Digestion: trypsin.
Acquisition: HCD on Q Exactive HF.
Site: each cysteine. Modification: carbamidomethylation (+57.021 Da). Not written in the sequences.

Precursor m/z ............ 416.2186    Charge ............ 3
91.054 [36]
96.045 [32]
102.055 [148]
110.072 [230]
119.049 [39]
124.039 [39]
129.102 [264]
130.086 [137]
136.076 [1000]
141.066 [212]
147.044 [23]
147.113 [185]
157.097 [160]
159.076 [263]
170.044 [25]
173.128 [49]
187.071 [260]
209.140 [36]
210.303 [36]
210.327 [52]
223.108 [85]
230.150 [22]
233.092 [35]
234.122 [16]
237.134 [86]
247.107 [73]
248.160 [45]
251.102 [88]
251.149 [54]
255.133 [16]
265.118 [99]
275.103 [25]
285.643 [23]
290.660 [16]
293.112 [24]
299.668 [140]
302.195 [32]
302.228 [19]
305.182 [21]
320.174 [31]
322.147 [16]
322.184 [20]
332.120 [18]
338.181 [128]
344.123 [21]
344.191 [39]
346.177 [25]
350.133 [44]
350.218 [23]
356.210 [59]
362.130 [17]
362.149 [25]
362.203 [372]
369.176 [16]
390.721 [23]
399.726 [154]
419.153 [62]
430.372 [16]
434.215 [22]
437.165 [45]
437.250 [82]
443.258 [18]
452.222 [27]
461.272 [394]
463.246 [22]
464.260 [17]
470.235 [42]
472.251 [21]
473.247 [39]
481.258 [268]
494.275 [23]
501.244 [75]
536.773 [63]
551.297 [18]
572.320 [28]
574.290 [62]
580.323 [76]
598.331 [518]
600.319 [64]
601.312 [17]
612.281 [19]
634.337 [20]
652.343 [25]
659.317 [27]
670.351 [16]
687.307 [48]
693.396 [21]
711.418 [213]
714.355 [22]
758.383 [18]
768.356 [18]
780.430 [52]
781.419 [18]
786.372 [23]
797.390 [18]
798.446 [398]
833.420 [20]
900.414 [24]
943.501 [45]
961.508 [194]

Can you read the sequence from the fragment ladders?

Charge 3+ and m/z 416.2186 put the neutral mass of the precursor at 1245.634 Da.

y series from the C-terminal end, starting value H2O + H+ (19.018):
y1 147.113: +128.095 = K
y2 248.160: +101.047 = T
y3 305.182: +57.022 = G
y4 362.203: +57.021 = G
y5 461.272: +99.069 = V
y6 598.331: +137.059 = H
y7 711.418: +113.087 = L/I
y8 798.446: +87.028 = S
y9 961.508: +163.062 = Y
Gap between the last y ion and the whole peptide (MH+): 285.13 = a mass that would fit E + R, or V + W

b ladder, starting at 1.007 for a proton, read from the N-terminus:
b 157.097: +156.090 = a mass that would fit R, or G + V
b 786.372: +629.275 = residues not identified by this step

Joining the ladders at b 157.097 and y 961.508: 129.04 = E

These steps get as far as <156.090>EYSLHVGGTK, leaving the gaps open. I and L are not distinguished.

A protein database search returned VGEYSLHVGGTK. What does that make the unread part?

- VG: calculated 156.090, observed 156.090
Whole peptide: calculated 1245.635 Da, measured 1245.634.

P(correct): 99%
Identified fragments:
102.055	imm. E
110.072	imm. H
129.102	a2
130.086	y1-NH3
136.076	imm. Y
141.066	internal GT-H2O
147.113	y1
157.097	b2
159.076	internal GT
187.071	internal GE
209.140	internal HV-CO
223.108	internal YS-CO
230.150	y2-H2O
233.092	internal YS-H2O
237.134	internal HV
248.160	y2
251.102	internal YS
251.149	internal LH
265.118	internal EY-CO
275.103	internal EY-H2O
290.660	y6-H2O^2
293.112	internal EY
299.668	y6^2
305.182	y3
320.174	internal SLH-H2O
338.181	internal SLH
344.191	y4-H2O
350.133	internal GEY
350.218	internal LHV
356.210	y7^2
362.203	y4
390.721	y8-H2O^2
399.726	y8^2
437.165	internal GEYS
437.250	internal SLHV
443.258	y5-H2O
461.272	y5
472.251	y9-H2O^2
481.258	y9^2
501.244	internal YSLH
536.773	y10-H2O^2
574.290	y11^2
580.323	y6-H2O
598.331	y6
711.418	y7
758.383	a7
780.430	y8-H2O
781.419	y8-NH3
786.372	b7
798.446	y8
943.501	y9-H2O
961.508	y9